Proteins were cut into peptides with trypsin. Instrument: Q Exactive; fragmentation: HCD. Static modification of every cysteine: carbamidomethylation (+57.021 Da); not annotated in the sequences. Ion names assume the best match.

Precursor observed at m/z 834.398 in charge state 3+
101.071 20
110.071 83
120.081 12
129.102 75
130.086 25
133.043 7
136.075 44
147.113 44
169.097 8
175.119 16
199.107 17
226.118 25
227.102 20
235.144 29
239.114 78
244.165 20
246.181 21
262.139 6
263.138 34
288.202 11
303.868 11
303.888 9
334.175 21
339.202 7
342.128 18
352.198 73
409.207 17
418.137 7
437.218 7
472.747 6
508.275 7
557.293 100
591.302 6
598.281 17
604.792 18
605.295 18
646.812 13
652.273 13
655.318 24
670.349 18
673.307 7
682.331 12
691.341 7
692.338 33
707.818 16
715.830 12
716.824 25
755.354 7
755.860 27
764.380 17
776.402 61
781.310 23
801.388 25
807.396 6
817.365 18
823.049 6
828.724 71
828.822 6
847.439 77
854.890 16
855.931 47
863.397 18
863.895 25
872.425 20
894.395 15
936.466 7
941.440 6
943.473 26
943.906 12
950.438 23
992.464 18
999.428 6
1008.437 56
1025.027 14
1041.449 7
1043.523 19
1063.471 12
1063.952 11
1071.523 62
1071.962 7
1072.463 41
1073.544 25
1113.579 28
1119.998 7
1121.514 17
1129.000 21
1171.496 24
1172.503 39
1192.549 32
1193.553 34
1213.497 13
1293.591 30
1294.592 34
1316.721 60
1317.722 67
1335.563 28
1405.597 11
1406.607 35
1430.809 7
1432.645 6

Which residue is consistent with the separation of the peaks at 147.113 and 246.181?
The observed gap, 99.068, agrees with the residue mass of valine (V), 99.068.

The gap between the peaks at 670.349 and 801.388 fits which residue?
Spacing 131.039 -> methionine (M), residue mass 131.040.

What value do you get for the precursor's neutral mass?
2500.172 Da [(m/z − 1.00728) × 3].

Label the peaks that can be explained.
imm. H = 110.071, y1-H2O = 129.102, precursor-NH3^3 = 828.724, b10 = 1071.523, y6 = 776.402, y1 = 147.113, y11 isotope = 1294.592, y10 isotope = 1193.553, y10 = 1192.549, y11 = 1293.591, b9 = 943.473, y1-NH3 = 130.086, b7 = 801.388, b16^2 isotope = 863.895, b12^2 = 655.318, y2 = 246.181, b8 = 872.425, y4^2 = 244.165, imm. Q = 101.071, a10 = 1043.523, b6 = 670.349, b11^2 isotope = 605.295, b16^2 = 863.397, y8 = 992.464, b11^2 = 604.792, y9 = 1121.514, b16-NH3^2 = 854.890, b12-NH3^2 = 646.812, b13-NH3^2 = 682.331, y12^2 = 715.830, b20-NH3^2 = 1119.998, b19^2 = 1071.962, b14^2 = 755.354, imm. C(cam) = 133.043, internal CEQ = 418.137, b18-NH3^2 = 999.428

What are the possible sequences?
RELAEAMAAQHTAESECEQLVK
Confidence in the match: 99%

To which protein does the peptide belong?
Nuclear mitotic apparatus protein 1 (NUMA1, Q14980), residues 787 to 808.

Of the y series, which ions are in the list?
y1, y2, y4, y6, y8, y9, y10, y11 and y12.

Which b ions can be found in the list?
b6, b7, b8, b9, b10, b11, b12, b14, b16 and b19.